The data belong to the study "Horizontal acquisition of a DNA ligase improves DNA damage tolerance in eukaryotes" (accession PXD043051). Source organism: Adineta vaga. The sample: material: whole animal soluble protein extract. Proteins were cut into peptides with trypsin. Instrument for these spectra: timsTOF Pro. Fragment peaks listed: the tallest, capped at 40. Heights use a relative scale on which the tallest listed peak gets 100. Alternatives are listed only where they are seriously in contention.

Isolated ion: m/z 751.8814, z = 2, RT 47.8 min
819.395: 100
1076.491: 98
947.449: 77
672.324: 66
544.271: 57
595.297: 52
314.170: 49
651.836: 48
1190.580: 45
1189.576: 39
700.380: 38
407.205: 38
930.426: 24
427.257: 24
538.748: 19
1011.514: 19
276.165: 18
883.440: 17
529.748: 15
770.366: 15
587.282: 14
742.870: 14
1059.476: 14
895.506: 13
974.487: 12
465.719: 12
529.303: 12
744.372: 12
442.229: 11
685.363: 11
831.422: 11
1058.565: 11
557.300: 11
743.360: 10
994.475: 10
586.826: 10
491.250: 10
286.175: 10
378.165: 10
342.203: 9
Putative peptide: AEIIEQFQHMTR (confidence 99%)
PTMs: none
Molecular formula: C65H103N19O20S
Precursor mass error: +9.0 ppm
Intensity explained: 77%
Bonds covered: 9 of 11
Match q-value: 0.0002
Measured neutral mass: 1501.748 Da
Order not shown by the fragments: A1-E2, T11-R12
Labelled peaks: 276.17 y2+, 286.18 a3+, 314.17 b3+, 407.21 y3+, 427.26 b4+, 465.72 y7-NH3++, 529.75 y8-H2O++, 538.75 y8++, 544.27 y4+, 595.30 y9++, 651.84 y10++, 672.32 y5+, 742.87 precursor-H2O++, 743.36 precursor-NH3++, 819.40 y6+, 831.42 b7+, 930.43 y7-NH3+, 947.45 y7+, 1059.48 y8-NH3+, 1076.49 y8+, 1189.58 y9+, 1190.58 y9+ M+1